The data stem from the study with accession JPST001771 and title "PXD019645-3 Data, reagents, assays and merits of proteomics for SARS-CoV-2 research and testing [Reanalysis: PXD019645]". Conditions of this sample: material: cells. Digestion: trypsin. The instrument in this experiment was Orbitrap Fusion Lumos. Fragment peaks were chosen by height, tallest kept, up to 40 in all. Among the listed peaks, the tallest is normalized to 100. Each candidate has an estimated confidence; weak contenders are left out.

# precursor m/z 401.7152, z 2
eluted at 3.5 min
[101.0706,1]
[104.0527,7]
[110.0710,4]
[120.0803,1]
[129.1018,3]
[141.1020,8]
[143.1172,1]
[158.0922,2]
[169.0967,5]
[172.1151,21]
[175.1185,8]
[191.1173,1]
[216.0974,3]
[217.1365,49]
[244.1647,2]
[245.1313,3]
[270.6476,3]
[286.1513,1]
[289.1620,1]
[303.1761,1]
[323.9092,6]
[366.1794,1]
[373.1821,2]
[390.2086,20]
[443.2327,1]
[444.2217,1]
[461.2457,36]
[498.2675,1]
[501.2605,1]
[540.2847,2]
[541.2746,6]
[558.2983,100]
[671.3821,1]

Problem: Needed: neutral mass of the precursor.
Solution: The calculation (m/z − 1.00728) × 2 returns 801.416 Da.

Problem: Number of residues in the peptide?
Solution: Number of residues: 7.

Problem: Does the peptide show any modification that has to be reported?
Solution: No modification to report.

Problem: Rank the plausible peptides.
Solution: MIPASQR [0.99]

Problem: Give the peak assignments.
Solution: 175.1185 is y1 | 303.1761 is y2 | 390.2086 is y3 | 461.2457 is y4 | 558.2983 is y5 | 671.3821 is y6 | 245.1313 is b2 | 158.0922 is y1-NH3 | 286.1513 is y2-NH3 | 373.1821 is y3-NH3 | 443.2327 is y4-H2O | 444.2217 is y4-NH3 | 540.2847 is y5-H2O | 541.2746 is y5-NH3 | 270.6476 is y5-H2O++ | 217.1365 is a2 | 141.1020 is internal-PA-CO | 169.0967 is internal-PA | 216.0974 is internal-SQ | 101.0706 is imm(Q) | 104.0527 is imm(M)

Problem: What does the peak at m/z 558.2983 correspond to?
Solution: The peak at m/z 558.2983 belongs to y5, i.e. the last 5 residues (PASQR), charge 1+.

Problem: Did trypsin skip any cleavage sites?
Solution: No.

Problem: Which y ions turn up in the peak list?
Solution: y1, y2, y3, y4, y5 and y6.

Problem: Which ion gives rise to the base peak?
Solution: The signal at m/z 558.2983 corresponds to y5, namely the last 5 residues (PASQR), charge 1+.